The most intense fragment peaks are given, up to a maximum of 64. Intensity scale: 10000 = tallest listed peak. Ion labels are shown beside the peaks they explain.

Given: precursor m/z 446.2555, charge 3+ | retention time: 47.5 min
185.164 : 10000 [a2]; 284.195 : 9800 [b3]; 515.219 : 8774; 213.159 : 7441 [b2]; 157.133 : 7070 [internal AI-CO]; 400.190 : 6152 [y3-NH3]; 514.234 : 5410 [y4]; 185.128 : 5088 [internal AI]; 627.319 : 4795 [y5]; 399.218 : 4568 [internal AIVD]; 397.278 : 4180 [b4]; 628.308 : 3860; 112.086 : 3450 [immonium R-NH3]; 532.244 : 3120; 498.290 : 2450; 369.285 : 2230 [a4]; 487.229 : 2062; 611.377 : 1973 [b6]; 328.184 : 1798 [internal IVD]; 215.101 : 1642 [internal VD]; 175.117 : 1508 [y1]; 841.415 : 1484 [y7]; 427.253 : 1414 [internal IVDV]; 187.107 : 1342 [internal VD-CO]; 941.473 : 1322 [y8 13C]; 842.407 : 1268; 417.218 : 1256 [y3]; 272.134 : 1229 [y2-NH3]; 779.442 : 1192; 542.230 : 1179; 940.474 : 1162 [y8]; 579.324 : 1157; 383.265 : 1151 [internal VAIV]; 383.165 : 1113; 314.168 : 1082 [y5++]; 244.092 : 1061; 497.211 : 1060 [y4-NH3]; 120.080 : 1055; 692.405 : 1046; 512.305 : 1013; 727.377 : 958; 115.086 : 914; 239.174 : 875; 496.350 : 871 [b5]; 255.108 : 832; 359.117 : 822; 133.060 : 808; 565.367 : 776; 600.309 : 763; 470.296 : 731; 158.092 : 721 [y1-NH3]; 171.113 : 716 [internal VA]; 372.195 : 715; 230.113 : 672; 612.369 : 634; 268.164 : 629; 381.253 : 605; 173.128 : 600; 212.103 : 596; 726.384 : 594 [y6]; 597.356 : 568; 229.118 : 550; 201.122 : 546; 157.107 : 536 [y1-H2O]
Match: LVAIVDVID[-18.0106]QNR
Est. probability: 0.90
Could also be: nothing close
Mods: dehydration on D9
Formula: C59H101N17O18
Mass error: -4.8 ppm
Intensity explained: 68%
Protein match: Large ribosomal subunit protein eL14 (RPL14, P50914)
Neutral mass: 1335.745 Da

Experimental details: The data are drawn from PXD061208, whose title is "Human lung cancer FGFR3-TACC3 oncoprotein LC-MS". The sample material stems from Homo sapiens. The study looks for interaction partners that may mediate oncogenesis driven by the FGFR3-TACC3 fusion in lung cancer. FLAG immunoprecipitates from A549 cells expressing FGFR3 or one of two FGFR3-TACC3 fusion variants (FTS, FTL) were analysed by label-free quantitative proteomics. Recorded for this sample: strain: A549; material: cell lysate immunoprecipitate; genotype: FGFR3 overexpression; extract: anti-FLAG immunoprecipitation. The digestion used trypsin. Instrument: Orbitrap Exploris 480 (fragmentation by HCD).